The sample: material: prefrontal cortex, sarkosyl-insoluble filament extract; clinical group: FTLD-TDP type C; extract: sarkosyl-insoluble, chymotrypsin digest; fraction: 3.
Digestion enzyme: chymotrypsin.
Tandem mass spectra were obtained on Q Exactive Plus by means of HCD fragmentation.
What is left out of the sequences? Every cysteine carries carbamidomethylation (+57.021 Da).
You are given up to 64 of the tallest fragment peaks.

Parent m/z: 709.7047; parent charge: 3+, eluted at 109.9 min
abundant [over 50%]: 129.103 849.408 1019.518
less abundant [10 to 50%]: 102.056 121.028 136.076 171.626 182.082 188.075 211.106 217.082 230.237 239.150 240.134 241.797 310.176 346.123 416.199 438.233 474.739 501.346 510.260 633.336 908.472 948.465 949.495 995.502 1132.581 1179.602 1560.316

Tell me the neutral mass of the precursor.
M = (m/z − 1.00728) × 3 = 2126.092 Da.

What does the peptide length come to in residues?
18 residues long.

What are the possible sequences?
RAYLESEVAISEELVQKY (secure, 99%)

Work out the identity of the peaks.
102.06 Imm-E, 136.08 Imm-Y, 182.08 y1+, 211.11 y3-NH3++, 217.08 int ES, 310.18 y2+, 346.12 int ESE, 416.20 b7-H2O++, 438.23 y3+, 474.74 b8++, 510.26 b9++, 633.34 b5+, 849.41 b7+, 908.47 y7+, 948.47 b8+, 995.50 y8+, 1019.52 b9+, 1132.58 b10+, 1179.60 y10+

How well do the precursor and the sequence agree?
With a calculated m/z of 709.7038, the error comes to +1.3 ppm.

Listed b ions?
b5, b7, b8, b9 and b10.

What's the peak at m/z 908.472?
That's y7+ at m/z 908.472, in other words the last 7 residues (EELVQKY), charge 1+.